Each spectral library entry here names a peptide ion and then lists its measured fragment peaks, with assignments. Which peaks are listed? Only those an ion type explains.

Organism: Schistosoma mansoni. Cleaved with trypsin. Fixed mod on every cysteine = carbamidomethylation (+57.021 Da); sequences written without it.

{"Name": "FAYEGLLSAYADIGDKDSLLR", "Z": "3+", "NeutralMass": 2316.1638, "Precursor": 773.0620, "MZ": [175.119, 191.118, 219.112, 288.203, 488.319, 731.439, 903.493, 1016.562, 1131.600, 1202.639, 1365.706, 1523.762], "i": [999, 503, 358, 429, 500, 517, 662, 337, 490, 804, 614, 501], "label": ["y1", "a2", "b2", "y2", "y4", "y6", "y8", "y9", "y10", "y11", "y12", "y14"]}
Estimated confidence: 0.99

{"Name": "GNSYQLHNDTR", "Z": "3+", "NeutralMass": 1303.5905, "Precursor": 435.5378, "MZ": [101.071, 110.072, 112.087, 136.076, 144.077, 155.045, 172.072, 175.119, 223.108, 241.093, 242.077, 251.103, 251.151, 276.167, 292.130, 321.651, 367.136, 378.194, 379.162, 391.194, 433.217, 433.713, 505.236, 533.201, 642.296, 755.380, 883.441], "i": [146, 475, 20, 307, 20, 167, 159, 114, 199, 60, 25, 59, 49, 999, 35, 106, 94, 21, 22, 36, 27, 82, 405, 32, 532, 312, 68], "label": ["imm Q", "imm H", "imm R-NH3", "imm Y", "a2", "b2-NH3", "b2", "y1", "SY-CO internal", "b3-H2O", "b3-NH3", "SY internal", "LH internal", "y2", "YQ internal", "y5^2+", "HND internal", "y6^2+", "SYQ internal", "y3", "y7-H2O^2+", "y7-NH3^2+", "y4", "b5-NH3", "y5", "y6", "y7"]}
Estimated confidence: 0.99

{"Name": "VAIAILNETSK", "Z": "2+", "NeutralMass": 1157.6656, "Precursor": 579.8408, "MZ": [84.045, 84.081, 86.097, 87.056, 102.055, 129.102, 130.086, 143.118, 147.112, 157.134, 171.113, 185.129, 228.134, 234.145, 244.093, 256.166, 284.197, 335.192, 355.234, 357.175, 369.249, 446.223, 464.235, 673.352, 691.361, 804.445, 875.484, 988.564, 1059.604], "i": [56, 115, 999, 16, 50, 125, 37, 186, 74, 106, 249, 121, 38, 27, 26, 52, 133, 106, 101, 19, 17, 17, 31, 24, 288, 278, 394, 128, 49], "label": ["imm E-H2O", "imm K-NH3", "imm L/I", "imm N", "imm E", "y1-H2O", "y1-NH3", "a2", "y1", "AI-CO internal", "b2", "AI internal", "LN internal", "y2", "NE internal", "AIA internal", "b3", "y3", "b4", "LNE internal", "AIAI internal", "y4-H2O", "y4", "y6-H2O", "y6", "y7", "y8", "y9", "y10"]}
Estimated confidence: 0.99

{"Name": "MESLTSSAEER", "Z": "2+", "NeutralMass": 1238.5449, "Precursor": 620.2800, "MZ": [86.096, 102.055, 104.053, 173.128, 175.119, 201.123, 217.082, 233.095, 261.090, 284.161, 302.172, 304.162, 330.112, 348.123, 433.208, 443.195, 487.218, 504.241, 591.273, 678.305, 761.340, 779.352, 892.435, 961.461, 979.469, 1090.496, 1108.514], "i": [100, 26, 308, 70, 139, 13, 11, 307, 257, 14, 17, 94, 135, 153, 28, 25, 12, 46, 176, 448, 43, 797, 217, 76, 999, 20, 141], "label": ["imm L/I", "imm E", "imm M", "SL-CO internal", "y1", "SL internal", "ES internal", "a2", "b2", "SLT-H2O internal", "SLT internal", "y2", "b3-H2O", "b3", "y3", "b4-H2O", "y4-NH3", "y4", "y5", "y6", "y7-H2O", "y7", "y8", "y9-H2O", "y9", "y10-H2O", "y10"]}
Estimated confidence: 0.99

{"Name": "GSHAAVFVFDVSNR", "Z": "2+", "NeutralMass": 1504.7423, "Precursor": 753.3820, "MZ": [110.071, 120.081, 175.119, 264.108, 282.119, 353.153, 424.195, 475.263, 737.347, 983.491, 1082.554, 1153.584, 1224.618, 1225.631], "i": [999, 793, 582, 90, 245, 141, 124, 273, 75, 268, 82, 218, 90, 95], "label": ["imm H", "imm F", "y1", "b3-H2O", "b3", "b4", "b5", "y4", "y6", "y8", "y9", "y10", "y11", "y11 M+1"]}
Estimated confidence: 0.99